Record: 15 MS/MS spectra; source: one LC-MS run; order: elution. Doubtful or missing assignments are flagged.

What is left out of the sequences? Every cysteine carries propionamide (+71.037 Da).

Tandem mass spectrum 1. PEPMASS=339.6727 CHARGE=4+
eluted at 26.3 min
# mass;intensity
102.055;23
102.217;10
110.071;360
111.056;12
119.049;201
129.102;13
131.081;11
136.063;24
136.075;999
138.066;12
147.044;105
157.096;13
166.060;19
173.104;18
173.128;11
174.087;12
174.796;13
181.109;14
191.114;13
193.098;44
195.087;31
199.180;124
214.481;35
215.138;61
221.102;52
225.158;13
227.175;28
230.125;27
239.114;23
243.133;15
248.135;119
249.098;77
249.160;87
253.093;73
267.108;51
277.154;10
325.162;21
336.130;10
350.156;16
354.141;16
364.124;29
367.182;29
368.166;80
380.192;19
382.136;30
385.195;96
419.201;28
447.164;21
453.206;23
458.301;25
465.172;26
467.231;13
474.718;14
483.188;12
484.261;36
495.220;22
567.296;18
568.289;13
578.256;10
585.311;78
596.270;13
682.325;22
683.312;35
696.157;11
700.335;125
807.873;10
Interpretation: not identified

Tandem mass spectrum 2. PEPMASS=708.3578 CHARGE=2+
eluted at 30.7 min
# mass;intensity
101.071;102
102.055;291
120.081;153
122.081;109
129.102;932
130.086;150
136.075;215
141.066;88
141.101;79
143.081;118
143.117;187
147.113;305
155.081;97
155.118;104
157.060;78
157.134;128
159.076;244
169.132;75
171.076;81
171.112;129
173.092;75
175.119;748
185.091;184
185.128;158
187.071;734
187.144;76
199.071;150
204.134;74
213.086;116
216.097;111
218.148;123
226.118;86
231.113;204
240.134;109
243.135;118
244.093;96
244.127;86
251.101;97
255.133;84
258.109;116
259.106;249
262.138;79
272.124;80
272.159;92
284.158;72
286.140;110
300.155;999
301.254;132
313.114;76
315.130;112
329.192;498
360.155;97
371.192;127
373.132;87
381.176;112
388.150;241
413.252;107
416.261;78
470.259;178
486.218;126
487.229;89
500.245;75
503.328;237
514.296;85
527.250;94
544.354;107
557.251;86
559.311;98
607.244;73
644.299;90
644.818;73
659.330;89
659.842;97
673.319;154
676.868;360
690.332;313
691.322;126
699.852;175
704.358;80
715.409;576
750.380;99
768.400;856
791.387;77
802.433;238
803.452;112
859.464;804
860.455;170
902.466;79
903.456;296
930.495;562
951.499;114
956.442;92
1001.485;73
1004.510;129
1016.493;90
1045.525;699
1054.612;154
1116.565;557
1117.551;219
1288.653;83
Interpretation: DALADAGSPDVSK[+14.0157]R 0.85
Modifications: methylation on K13
Ion assignments: {"159.076": "a2", "175.119": "y1", "187.071": "b2", "216.097": "internal-AGS", "244.093": "internal-DAG", "258.109": "internal-ADA", "272.159": "a3", "300.155": "b3", "315.130": "internal-ADAG", "371.192": "b4", "486.218": "b5", "503.328": "y4", "557.251": "b6", "699.852": "p-NH3 2+", "715.409": "y6", "802.433": "y7", "859.464": "y8", "930.495": "y9", "1045.525": "y10", "1116.565": "y11"}

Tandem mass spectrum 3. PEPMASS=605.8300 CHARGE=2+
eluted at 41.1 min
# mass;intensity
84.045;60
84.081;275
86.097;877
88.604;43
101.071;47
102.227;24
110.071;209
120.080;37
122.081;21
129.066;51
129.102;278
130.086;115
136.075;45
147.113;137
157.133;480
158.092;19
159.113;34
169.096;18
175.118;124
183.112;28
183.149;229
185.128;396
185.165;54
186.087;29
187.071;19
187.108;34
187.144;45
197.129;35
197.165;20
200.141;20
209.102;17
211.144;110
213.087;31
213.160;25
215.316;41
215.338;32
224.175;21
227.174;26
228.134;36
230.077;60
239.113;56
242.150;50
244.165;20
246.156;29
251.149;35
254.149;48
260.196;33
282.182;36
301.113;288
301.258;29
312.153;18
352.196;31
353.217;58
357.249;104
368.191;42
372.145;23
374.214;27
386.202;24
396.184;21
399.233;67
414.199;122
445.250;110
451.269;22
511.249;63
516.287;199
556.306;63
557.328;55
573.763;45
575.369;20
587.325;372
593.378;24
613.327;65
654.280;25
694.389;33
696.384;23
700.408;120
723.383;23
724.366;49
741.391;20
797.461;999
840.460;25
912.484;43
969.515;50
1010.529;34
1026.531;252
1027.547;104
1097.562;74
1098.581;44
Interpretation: no confident match

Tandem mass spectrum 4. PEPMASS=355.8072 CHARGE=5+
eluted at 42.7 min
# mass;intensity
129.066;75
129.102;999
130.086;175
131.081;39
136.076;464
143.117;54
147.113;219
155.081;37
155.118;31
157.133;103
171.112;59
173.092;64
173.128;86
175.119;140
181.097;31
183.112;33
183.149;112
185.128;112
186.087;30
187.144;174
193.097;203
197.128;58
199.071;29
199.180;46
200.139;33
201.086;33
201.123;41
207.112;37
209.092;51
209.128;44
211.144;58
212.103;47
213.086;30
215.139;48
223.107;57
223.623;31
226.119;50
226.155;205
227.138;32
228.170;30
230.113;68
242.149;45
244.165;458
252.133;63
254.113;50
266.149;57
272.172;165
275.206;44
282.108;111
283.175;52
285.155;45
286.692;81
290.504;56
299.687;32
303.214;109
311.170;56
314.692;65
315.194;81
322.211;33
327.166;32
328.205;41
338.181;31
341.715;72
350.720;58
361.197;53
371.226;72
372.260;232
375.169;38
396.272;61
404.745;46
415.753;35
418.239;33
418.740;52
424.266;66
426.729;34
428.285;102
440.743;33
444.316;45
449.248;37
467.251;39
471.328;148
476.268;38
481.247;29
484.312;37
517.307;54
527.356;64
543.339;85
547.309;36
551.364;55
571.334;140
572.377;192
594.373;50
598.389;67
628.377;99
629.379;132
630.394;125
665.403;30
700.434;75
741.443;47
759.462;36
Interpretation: MDKFGRP[+15.9949]LLGATVKPK picked at isotope +1 0.60 or M[+15.9949]DKFGRPLLGATVKPK picked at isotope +1 0.40
Ion assignments under the best match: {"129.102": "y1-H2O", "130.086": "y1-NH3", "147.113": "y1", "212.103": "internal-GAT-H2O", "226.155": "y2-H2O", "227.138": "y2-NH3", "230.113": "internal-GAT", "242.149": "internal-LGA", "244.165": "y2", "286.692": "y5 2+", "322.211": "y6 2+", "341.715": "y7-H2O 2+", "350.720": "y7 2+", "361.197": "internal-FGR", "372.260": "y3", "375.169": "b3", "471.328": "y4", "481.247": "b8 2+", "572.377": "y5", "700.434": "y7"}

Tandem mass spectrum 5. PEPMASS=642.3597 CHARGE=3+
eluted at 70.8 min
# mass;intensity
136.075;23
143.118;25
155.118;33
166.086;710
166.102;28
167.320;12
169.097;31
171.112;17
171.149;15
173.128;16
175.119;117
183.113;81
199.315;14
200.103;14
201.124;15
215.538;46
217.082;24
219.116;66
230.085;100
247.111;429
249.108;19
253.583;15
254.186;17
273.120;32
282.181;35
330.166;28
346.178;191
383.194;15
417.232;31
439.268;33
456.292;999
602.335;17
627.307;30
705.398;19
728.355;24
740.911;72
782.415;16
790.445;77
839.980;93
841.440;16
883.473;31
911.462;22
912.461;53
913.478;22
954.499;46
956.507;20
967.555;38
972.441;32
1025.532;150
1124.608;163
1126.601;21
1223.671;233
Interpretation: VM[+15.9949]VVAATNRPSVIDPALR 0.90
Modifications: oxidation on M2
From protein: Vesicle-fusing ATPase (PANT1444_LOCUS8170, A0A7S0HIX5)
Ion assignments: {"143.118": "internal-VA-CO", "169.097": "internal-PA", "171.112": "internal-VA", "175.119": "y1", "183.113": "b2-CH4SO", "219.116": "a2", "247.111": "b2", "282.181": "b3-CH4SO", "346.178": "b3", "439.268": "y4-NH3", "456.292": "y4", "705.398": "y13 2+", "740.911": "y14 2+", "790.445": "y15 2+", "839.980": "y16 2+", "967.555": "y9"}

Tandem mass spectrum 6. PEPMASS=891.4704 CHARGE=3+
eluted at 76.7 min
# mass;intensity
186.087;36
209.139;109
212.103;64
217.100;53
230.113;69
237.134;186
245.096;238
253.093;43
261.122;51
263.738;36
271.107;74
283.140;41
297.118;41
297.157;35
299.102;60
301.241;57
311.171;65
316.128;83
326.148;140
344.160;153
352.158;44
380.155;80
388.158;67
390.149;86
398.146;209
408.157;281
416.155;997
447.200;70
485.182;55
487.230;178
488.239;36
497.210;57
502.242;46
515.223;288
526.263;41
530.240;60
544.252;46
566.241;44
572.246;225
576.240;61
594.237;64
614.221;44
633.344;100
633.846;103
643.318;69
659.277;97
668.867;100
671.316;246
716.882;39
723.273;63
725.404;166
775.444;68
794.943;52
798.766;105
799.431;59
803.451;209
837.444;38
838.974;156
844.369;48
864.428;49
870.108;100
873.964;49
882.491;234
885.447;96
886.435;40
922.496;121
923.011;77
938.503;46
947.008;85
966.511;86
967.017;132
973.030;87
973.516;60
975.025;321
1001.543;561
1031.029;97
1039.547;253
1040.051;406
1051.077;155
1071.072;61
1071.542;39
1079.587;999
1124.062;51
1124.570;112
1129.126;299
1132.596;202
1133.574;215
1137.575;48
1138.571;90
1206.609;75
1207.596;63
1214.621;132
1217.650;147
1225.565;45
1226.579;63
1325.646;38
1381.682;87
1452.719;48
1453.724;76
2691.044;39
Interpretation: YDHVGVGTGTVVNRPAISQYQAAIR 0.90
Modifications: none
Ion assignments: {"352.158": "internal-DHV", "388.158": "a3", "398.146": "b3-H2O", "416.155": "b3", "487.230": "a4", "497.210": "b4-H2O", "515.223": "b4", "544.252": "a5", "572.246": "b5", "643.318": "a6", "671.316": "b6", "798.766": "y23 3+", "973.030": "y18 2+", "1001.543": "y19 2+", "1051.077": "y20 2+", "1071.072": "y21-NH3 2+", "1079.587": "y21 2+", "1129.126": "y22 2+", "1217.650": "y11"}

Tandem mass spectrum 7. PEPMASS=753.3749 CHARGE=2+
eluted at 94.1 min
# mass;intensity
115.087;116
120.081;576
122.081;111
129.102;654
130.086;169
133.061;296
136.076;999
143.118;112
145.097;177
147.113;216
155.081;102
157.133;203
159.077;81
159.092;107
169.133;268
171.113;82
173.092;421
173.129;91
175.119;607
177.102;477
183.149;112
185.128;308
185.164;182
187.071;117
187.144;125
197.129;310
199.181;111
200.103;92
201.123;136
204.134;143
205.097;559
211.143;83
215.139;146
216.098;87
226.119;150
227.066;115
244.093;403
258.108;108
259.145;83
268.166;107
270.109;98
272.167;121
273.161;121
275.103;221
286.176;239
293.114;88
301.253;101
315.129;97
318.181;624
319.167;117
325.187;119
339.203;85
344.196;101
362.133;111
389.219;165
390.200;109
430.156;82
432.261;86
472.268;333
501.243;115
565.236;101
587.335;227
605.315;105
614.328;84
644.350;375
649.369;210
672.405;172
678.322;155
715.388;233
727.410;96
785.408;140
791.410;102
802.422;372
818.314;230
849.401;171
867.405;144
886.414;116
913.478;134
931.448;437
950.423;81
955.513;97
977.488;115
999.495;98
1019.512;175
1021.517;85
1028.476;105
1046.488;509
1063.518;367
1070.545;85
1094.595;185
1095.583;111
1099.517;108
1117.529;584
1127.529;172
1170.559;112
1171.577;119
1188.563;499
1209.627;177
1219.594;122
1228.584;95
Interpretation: GFLAADESAGPW[+15.9949]LR 0.60 or GFLAADESAGP[+15.9949]WLR 0.10
Ion assignments under the best match: {"120.081": "imm. F", "159.092": "imm. W", "175.119": "y1", "177.102": "a2", "205.097": "b2", "216.098": "internal-SAG", "226.119": "internal-AGP", "258.108": "internal-AAD", "318.181": "b3", "389.219": "b4", "472.268": "y3-H2O", "587.335": "y4", "644.350": "y5", "715.388": "y6", "802.422": "y7", "1028.476": "y9-H2O", "1046.488": "y9", "1099.517": "y10-H2O", "1117.529": "y10", "1170.559": "y11-H2O", "1188.563": "y11"}

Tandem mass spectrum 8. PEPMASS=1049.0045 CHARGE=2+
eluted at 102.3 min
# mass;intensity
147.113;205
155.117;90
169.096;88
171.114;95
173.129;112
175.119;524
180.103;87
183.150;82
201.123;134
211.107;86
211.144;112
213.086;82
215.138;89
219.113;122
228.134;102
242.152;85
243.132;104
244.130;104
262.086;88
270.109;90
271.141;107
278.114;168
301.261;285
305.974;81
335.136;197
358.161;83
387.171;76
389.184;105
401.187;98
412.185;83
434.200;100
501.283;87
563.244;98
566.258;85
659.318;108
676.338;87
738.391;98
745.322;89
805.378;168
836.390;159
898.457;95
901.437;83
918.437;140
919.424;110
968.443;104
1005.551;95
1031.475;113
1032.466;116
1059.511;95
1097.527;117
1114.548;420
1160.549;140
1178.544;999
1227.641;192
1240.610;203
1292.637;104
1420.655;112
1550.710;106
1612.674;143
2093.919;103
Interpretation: YNGVEIELPPFEM[+15.9949]GKDNK picked at isotope +1 0.70 or YNGVEIELPP[+15.9949]FEMGKDNK picked at isotope +1 0.15 or YNGVEIELP[+15.9949]PFEMGKDNK picked at isotope +1 0.15
From protein: Elongation factor 1-gamma (PANT1444_LOCUS3421, A0A7S0E794)
Ion assignments under the best match: {"147.113": "y1", "244.130": "y2-NH3", "271.141": "internal-NGV", "278.114": "b2", "335.136": "b3", "434.200": "b4", "563.244": "b5", "676.338": "b6", "805.378": "b7", "901.437": "b8-NH3", "918.437": "b16 2+", "1114.548": "y10-CH4SO", "1160.549": "y10-H2O", "1178.544": "y10", "1227.641": "y11-CH4SO", "1420.655": "y12"}

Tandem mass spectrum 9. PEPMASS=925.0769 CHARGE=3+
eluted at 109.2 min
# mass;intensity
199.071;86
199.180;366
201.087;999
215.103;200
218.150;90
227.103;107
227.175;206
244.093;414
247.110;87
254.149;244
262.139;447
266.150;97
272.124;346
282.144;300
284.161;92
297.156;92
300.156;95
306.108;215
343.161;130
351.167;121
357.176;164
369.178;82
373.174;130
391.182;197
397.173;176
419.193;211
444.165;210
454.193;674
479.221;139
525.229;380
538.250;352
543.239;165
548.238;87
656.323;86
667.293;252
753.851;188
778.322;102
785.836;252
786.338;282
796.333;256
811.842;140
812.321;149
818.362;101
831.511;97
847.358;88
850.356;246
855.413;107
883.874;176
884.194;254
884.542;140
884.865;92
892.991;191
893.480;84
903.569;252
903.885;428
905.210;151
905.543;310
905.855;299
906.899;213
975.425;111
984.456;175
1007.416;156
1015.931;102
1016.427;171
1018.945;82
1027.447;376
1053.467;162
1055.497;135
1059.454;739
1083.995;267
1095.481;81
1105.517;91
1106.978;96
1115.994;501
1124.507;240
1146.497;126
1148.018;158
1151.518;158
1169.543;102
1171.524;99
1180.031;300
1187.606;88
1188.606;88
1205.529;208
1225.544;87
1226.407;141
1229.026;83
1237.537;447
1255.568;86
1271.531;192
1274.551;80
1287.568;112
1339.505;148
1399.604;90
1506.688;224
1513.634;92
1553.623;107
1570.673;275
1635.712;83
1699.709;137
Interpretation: EAVDGALSW[+31.9898]LEGNQM[+15.9949]AEKEEFEDK 0.90
Modifications: dioxidation on W9 and oxidation on M15
From protein: Heat shock protein 70 (PANT1444_LOCUS8544, A0A7S0EID2)
Ion assignments: {"201.087": "b2", "215.103": "internal-VD", "244.093": "internal-DGA", "262.139": "y2", "272.124": "internal-VDG", "282.144": "b3-H2O", "300.156": "b3", "306.108": "internal-SW[+31.9898]", "343.161": "internal-AVDG", "357.176": "internal-DGAL", "373.174": "y3-H2O", "391.182": "y3", "397.173": "b4-H2O", "419.193": "internal-LSW[+31.9898]", "454.193": "b5-H2O", "525.229": "b6-H2O", "538.250": "y4", "543.239": "b6", "548.238": "internal-SW[+31.9898]LE", "656.323": "b7", "667.293": "y5", "778.322": "y6-H2O", "785.836": "y13 2+", "786.338": "y13 2+ M+1", "796.333": "y6", "818.362": "y14-CH4SO 2+", "850.356": "y14 2+", "906.899": "y15 2+", "1007.416": "y16-NH3 2+", "1015.931": "y16 2+", "1016.427": "y16 2+ M+1", "1027.447": "y17-CH4SO 2+", "1053.467": "y8", "1059.454": "y17 2+", "1083.995": "y18-CH4SO 2+", "1106.978": "y18-H2O 2+", "1115.994": "y18 2+", "1124.507": "y9", "1148.018": "y20-CH4SO 2+", "1151.518": "y19 2+", "1180.031": "y20 2+", "1205.529": "y21-CH4SO 2+", "1229.026": "y21-NH3 2+", "1237.537": "y21 2+", "1271.531": "y10", "1399.604": "y11", "1513.634": "y12", "1553.623": "y13-NH3", "1570.673": "y13", "1635.712": "y14-CH4SO", "1699.709": "y14"}

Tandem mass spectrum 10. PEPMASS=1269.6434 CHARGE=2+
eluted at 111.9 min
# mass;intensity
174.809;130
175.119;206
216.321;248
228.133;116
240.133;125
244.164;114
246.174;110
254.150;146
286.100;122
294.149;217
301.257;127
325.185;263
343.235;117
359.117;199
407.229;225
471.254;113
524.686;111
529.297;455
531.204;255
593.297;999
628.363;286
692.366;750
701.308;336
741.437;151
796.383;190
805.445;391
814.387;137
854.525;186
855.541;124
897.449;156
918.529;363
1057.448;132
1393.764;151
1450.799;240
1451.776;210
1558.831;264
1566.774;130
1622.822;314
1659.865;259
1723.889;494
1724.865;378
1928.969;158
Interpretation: VATAQDDITGDGTTSSVLIVGELM[+15.9949]K picked at isotope +1 0.99
Modifications: oxidation on M24
From protein: T-complex protein 1 subunit zeta (PANT1444_LOCUS1413, A0A7S0DY82)
Ion assignments: {"244.164": "a3", "254.150": "b3-H2O", "294.149": "y2", "325.185": "b4-H2O", "343.235": "y3-CH4SO", "359.117": "internal-QDD", "407.229": "y3", "471.254": "b5", "529.297": "y5-CH4SO", "593.297": "y5", "628.363": "y6-CH4SO", "692.366": "y6", "701.308": "b7", "796.383": "b8-H2O", "805.445": "y7", "814.387": "b8", "897.449": "b9-H2O", "918.529": "y8", "1393.764": "y13", "1450.799": "y14", "1558.831": "y16-CH4SO", "1622.822": "y16", "1659.865": "y17-CH4SO", "1723.889": "y17"}

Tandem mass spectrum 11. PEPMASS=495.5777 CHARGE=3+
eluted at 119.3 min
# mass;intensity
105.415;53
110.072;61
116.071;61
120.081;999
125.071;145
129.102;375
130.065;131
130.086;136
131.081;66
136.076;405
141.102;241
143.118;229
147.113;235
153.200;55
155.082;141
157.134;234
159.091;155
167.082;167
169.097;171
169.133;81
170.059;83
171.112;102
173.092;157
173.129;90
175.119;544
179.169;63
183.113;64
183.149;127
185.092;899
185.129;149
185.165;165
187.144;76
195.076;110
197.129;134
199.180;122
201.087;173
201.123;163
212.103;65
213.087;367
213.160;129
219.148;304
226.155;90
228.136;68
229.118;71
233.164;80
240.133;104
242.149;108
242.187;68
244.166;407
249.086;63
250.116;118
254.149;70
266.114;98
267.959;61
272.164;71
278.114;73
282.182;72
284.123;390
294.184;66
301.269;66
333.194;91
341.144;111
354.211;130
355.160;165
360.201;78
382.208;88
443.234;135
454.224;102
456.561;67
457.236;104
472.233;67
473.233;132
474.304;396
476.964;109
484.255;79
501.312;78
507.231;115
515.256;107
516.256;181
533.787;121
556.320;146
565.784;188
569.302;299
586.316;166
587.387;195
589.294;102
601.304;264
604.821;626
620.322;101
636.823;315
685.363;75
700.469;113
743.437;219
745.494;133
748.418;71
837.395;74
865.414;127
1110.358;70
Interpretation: DPAAVLFEINM[+15.9949]AR with a sodium ion in place of a proton (+21.982 Da) (unlocalised) 0.90
Ion assignments: {"120.081": "imm. F", "175.119": "y1", "185.092": "a2", "195.076": "b2-H2O", "213.087": "b2", "240.133": "internal-PAA", "242.149": "internal-AAV", "266.114": "b3-H2O", "284.123": "b3", "355.160": "b4", "443.234": "y4-CH4SO", "454.224": "b5", "457.236": "y12 3+", "484.255": "y8-CH4SO 2+", "507.231": "y4", "516.256": "y8 2+", "533.787": "y9-CH4SO 2+", "556.320": "y5-CH4SO", "565.784": "y9 2+", "569.302": "y10-CH4SO 2+", "601.304": "y10 2+", "604.821": "y11-CH4SO 2+", "620.322": "y5", "636.823": "y11 2+", "865.414": "b8"}

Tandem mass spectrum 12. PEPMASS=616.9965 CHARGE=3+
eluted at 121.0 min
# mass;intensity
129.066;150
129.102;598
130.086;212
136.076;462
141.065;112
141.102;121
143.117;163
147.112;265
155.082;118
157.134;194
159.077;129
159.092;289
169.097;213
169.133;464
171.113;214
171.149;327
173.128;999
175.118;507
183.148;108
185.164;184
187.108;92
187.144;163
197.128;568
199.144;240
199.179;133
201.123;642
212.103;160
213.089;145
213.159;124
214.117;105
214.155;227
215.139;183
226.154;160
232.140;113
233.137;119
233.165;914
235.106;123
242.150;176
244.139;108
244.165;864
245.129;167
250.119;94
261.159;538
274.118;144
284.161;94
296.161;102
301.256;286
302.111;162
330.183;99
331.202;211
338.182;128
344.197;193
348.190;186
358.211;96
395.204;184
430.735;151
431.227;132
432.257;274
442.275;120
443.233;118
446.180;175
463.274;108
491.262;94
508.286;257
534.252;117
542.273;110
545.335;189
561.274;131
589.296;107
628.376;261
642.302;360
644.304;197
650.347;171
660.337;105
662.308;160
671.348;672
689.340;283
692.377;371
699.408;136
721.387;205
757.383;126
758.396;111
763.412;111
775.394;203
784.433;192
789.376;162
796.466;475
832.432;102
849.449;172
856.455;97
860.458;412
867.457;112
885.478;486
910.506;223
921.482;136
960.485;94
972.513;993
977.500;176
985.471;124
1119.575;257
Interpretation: QIADSFLVNPAM[+15.9949]LTVGR picked at isotope +1 0.90
Modifications: oxidation on M12
From protein: RNA helicase (PANT1444_LOCUS19059, A0A7S0NDT3)
Ion assignments: {"175.118": "y1", "214.155": "a2", "232.140": "y2", "242.150": "b2", "296.161": "b3-NH3", "338.182": "y6-NH3 2+", "430.735": "y8 2+", "432.257": "y4", "545.335": "y5", "628.376": "y6-CH4SO", "644.304": "b6-H2O", "662.308": "b6", "692.377": "y6", "699.408": "y7-CH4SO", "757.383": "b7-H2O", "763.412": "y7", "775.394": "b7", "796.466": "y8-CH4SO", "856.455": "b8-H2O", "860.458": "y8", "910.506": "y9-CH4SO"}

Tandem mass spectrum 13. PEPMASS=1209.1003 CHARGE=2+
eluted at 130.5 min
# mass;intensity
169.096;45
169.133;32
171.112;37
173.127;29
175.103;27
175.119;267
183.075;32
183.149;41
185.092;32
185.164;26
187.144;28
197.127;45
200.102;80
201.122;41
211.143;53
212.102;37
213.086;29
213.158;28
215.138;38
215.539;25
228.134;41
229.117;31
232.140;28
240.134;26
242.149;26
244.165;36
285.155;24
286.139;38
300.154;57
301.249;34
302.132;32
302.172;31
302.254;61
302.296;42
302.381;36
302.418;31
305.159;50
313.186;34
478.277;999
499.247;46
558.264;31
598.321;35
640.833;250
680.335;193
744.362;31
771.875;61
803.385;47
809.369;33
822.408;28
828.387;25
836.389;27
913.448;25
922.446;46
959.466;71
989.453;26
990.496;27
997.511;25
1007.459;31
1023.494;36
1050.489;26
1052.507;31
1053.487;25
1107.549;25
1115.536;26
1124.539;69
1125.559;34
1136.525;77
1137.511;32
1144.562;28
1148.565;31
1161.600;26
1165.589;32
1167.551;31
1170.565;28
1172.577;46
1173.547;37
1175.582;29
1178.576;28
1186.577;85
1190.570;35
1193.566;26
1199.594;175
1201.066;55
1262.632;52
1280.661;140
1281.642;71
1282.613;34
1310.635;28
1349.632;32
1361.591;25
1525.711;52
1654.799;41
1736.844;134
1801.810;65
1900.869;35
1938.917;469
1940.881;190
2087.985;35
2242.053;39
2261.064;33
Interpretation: AQLGEVFEFDRTTLESDGVFR picked at isotope +1 0.99
Modifications: none
Ion assignments: {"171.112": "internal-LG", "175.119": "y1", "183.075": "b2-NH3", "187.144": "internal-TL-CO", "197.127": "internal-TL-H2O", "200.102": "b2", "201.122": "internal-EV-CO", "215.138": "internal-TL", "229.117": "internal-EV", "242.149": "internal-QL", "286.139": "internal-GEV", "300.154": "internal-LGE", "305.159": "y2-NH3", "313.186": "b3", "478.277": "y4", "499.247": "b5", "598.321": "b6", "640.833": "y11 2+", "680.335": "y6", "771.875": "y13 2+", "809.369": "y7", "836.389": "y14 2+", "922.446": "y8", "959.466": "y16 2+", "989.453": "b18-H2O 2+", "1023.494": "y9", "1052.507": "y18 2+", "1107.549": "y10-NH3", "1124.539": "y10", "1136.525": "b10", "1199.594": "p-H2O 2+", "1262.632": "y11-H2O", "1280.661": "y11", "1525.711": "y13-NH3", "1654.799": "y14-NH3", "1736.844": "b15", "1801.810": "y15-NH3", "1938.917": "b17", "2242.053": "b20"}

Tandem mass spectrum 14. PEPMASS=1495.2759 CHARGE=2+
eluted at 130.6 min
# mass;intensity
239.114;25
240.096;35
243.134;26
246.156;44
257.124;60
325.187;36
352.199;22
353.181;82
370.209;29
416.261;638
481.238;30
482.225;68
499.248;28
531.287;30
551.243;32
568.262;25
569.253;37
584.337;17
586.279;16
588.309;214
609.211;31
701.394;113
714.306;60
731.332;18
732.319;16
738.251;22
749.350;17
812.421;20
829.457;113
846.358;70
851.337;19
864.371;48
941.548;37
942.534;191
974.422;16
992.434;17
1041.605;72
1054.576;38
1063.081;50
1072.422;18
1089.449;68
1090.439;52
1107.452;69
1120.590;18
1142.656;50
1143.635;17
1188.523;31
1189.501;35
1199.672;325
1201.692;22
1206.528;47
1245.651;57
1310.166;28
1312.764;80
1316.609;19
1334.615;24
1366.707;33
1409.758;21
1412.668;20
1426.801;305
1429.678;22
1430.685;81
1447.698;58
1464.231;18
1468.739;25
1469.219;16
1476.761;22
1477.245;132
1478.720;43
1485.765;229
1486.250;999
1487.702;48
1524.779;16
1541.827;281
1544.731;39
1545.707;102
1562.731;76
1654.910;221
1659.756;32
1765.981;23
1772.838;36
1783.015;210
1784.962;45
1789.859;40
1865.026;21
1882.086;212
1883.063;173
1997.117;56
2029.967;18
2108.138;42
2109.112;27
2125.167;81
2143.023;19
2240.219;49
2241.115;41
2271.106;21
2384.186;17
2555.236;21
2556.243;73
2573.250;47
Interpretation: QQIESYDQDVKIDNIGTVLQIGDGIAR picked at isotope +1 0.99
Modifications: none
Ion assignments: {"239.114": "b2-H2O", "240.096": "b2-NH3", "243.134": "internal-IE", "246.156": "y2", "257.124": "b2", "352.199": "b3-H2O", "353.181": "b3-NH3", "370.209": "b3", "416.261": "y4", "481.238": "b4-H2O", "482.225": "b4-NH3", "499.248": "b4", "531.287": "y5", "569.253": "b5-NH3", "586.279": "b5", "588.309": "y6", "701.394": "y7", "731.332": "b6-H2O", "732.319": "b6-NH3", "749.350": "b6", "812.421": "y8-NH3", "829.457": "y8", "846.358": "b7-H2O", "864.371": "b7", "941.548": "y18 2+", "942.534": "y9", "974.422": "b8-H2O", "992.434": "b8", "1041.605": "y10", "1054.576": "y20-NH3 2+", "1063.081": "y20 2+", "1089.449": "b9-H2O", "1090.439": "b9-NH3", "1107.452": "b9", "1120.590": "y21 2+", "1142.656": "y11", "1188.523": "b10-H2O", "1189.501": "b10-NH3", "1199.672": "y12", "1206.528": "b10", "1245.651": "y23 2+", "1310.166": "y24 2+", "1312.764": "y13", "1316.609": "b11-H2O", "1334.615": "b11", "1366.707": "y25 2+", "1409.758": "y14-NH3", "1426.801": "y14", "1429.678": "b12-H2O", "1430.685": "b12-NH3", "1447.698": "b12", "1485.765": "p-H2O 2+", "1486.250": "p-NH3 2+", "1524.779": "y15-NH3", "1541.827": "y15", "1544.731": "b13-H2O", "1545.707": "b13-NH3", "1562.731": "b13", "1654.910": "y16", "1659.756": "b14-NH3", "1765.981": "y17-NH3", "1772.838": "b15-NH3", "1783.015": "y17", "1789.859": "b15", "1865.026": "y18-NH3", "1882.086": "y18", "1997.117": "y19", "2029.967": "b18-NH3", "2108.138": "y20-NH3", "2125.167": "y20", "2143.023": "b19-NH3", "2240.219": "y21", "2271.106": "b20-NH3", "2384.186": "b21-NH3", "2555.236": "b23-H2O", "2556.243": "b23-NH3", "2573.250": "b23"}

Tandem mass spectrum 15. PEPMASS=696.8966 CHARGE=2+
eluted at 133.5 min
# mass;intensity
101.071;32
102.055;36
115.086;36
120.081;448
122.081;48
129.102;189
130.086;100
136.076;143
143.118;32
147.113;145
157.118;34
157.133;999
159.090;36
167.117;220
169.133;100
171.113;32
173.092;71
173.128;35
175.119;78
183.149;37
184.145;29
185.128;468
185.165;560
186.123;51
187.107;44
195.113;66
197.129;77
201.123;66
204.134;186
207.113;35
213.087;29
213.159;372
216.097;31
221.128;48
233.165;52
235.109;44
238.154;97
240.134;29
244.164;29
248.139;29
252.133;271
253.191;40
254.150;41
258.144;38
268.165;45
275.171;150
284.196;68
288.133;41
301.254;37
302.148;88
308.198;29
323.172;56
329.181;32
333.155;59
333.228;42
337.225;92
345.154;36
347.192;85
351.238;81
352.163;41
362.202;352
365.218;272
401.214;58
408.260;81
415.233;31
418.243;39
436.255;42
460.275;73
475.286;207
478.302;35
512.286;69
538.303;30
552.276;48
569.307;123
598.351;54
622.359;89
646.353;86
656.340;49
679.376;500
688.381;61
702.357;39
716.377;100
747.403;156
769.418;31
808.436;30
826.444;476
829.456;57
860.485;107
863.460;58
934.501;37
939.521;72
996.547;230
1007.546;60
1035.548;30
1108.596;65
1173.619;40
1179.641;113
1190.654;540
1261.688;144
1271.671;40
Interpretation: VLATFITWLAEK picked at isotope +1 0.90
Modifications: none
Ion assignments: {"102.055": "imm. E", "120.081": "imm. F", "129.102": "y1-H2O", "130.086": "y1-NH3", "147.113": "y1", "159.090": "imm. W", "185.165": "a2", "213.159": "b2", "258.144": "y2-H2O", "284.196": "b3", "329.181": "y3-H2O", "347.192": "y3", "401.214": "internal-ITW", "460.275": "y4", "646.353": "y5", "747.403": "y6", "860.485": "y7", "1007.546": "y8", "1108.596": "y9", "1179.641": "y10"}

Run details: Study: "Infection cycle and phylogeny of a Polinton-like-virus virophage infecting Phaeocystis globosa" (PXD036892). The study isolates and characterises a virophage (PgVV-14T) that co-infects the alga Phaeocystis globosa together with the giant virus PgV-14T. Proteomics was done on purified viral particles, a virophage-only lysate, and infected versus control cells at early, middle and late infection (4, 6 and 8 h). Sample conditions: method: Q Exactive HF. The digest was prepared with trypsin. Fragmentation by HCD.